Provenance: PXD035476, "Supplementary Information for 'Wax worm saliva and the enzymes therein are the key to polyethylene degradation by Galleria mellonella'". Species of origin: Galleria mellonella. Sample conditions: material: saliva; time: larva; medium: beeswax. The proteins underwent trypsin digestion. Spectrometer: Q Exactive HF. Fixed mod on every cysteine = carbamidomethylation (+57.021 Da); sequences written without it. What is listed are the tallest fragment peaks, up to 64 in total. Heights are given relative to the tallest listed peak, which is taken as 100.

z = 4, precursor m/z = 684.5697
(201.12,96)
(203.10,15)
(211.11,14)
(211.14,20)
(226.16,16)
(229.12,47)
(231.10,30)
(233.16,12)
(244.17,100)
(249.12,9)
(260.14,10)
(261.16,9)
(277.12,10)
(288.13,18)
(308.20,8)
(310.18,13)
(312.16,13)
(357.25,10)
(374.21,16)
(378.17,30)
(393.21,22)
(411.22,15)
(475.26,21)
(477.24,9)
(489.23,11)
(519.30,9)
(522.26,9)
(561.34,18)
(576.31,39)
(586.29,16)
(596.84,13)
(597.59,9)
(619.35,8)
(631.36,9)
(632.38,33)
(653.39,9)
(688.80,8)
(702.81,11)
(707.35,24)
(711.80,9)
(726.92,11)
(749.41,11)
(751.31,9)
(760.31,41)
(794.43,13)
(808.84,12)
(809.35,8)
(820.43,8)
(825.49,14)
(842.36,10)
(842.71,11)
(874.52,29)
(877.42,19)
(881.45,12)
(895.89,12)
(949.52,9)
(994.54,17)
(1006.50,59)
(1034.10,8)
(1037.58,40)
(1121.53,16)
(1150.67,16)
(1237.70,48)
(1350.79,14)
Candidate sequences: no reliable match